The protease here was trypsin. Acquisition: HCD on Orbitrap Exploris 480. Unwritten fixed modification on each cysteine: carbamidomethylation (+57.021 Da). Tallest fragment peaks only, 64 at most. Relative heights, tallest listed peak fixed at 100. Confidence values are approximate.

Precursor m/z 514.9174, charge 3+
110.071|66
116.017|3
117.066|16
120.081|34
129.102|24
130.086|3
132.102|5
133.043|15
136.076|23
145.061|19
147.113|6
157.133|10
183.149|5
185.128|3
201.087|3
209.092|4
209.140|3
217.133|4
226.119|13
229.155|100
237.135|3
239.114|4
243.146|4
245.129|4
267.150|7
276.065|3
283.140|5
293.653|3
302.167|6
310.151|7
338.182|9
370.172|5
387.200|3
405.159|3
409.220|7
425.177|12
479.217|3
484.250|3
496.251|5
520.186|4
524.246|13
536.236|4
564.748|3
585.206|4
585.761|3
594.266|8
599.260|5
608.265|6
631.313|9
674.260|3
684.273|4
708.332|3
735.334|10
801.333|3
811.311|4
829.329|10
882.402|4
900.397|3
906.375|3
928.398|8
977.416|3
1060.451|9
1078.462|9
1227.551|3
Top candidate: SGNKPFCDATHVPI, probability 99%
Modifications: only the fixed ones
Elemental formula: C67H103N19O21S
Error: +0.5 ppm
Share of listed intensity explained: 63%
Bonds covered: 10 of 13
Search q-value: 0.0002
Order taken from the database: S1-G2, N3-K4, C7-D8
Ion assignments:
ion	m/z
imm. H	110.071
a2	117.066
imm. F	120.081
y1	132.102
imm. C(cam)	133.043
b2	145.061
internal HV-CO	209.140
internal PF-CO	217.133
y2	229.155
internal HV	237.135
internal TH	239.114
internal NK	243.146
internal PF	245.129
internal CD	276.065
internal ATH	310.151
internal THV	338.182
b4-NH3	370.172
b4	387.200
internal PFC	405.159
internal ATHV	409.220
internal DATH	425.177
b5	484.250
internal PFCD	520.186
b11-H2O++	599.260
b11++	608.265
b6	631.313
b8	906.375
b9	977.416
b10-H2O	1060.451
b10	1078.462